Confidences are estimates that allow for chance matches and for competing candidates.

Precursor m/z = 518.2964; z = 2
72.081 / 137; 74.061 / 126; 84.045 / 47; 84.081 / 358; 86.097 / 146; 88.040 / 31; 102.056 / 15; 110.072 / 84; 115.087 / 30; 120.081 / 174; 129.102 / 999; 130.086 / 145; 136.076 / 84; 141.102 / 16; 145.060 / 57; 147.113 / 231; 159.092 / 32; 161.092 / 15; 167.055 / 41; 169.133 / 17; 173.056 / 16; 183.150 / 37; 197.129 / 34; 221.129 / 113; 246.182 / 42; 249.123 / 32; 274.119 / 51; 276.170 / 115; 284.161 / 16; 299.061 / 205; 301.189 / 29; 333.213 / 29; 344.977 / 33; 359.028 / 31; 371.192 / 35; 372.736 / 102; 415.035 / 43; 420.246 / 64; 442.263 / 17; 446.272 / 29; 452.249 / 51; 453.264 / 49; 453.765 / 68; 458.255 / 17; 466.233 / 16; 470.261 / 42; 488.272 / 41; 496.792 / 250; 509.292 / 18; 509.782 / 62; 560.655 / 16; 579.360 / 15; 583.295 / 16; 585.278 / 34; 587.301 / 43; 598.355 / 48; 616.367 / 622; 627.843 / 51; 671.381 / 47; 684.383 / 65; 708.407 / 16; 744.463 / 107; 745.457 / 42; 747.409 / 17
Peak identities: 147.113 y1, 246.182 y2, 333.213 y3, 420.246 y4, 616.367 y6, 744.463 y7, 372.736 y7^2, 446.272 y8^2, 145.060 b1, 129.102 y1-18, 130.086 y1-17, 598.355 y6-18, 274.119 b2-18, 509.292 precursor-18^2, 509.782 precursor-17^2, 284.161 PVS internal, 371.192 PVSS internal, 470.261 PVSSV internal, 72.081 imm. V, 74.061 imm. T, 84.081 imm. K-17, 120.081 imm. F
Top hit: [Carbamyl]-TFKPVSSVK [99%]
Chemical formula: C47H78N12O14 | Calculated monoisotopic mass: 1034.5760 Da | Precursor mass error: +2.1 ppm | Protein match: Zinc finger protein 518A (ZNF518A, Q6AHZ1) | Position in protein: 1409-1417 | Organism: Homo sapiens | Order taken from the database: P4-V5

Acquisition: Taxon: Homo sapiens. Recorded for this sample: strain: U2OS; treatment: hydroxyurea; time: 2 h; extract: His10-SUMO-2 conjugate purification (denaturing). The proteins were cleaved with trypsin. Fragmentation by HCD.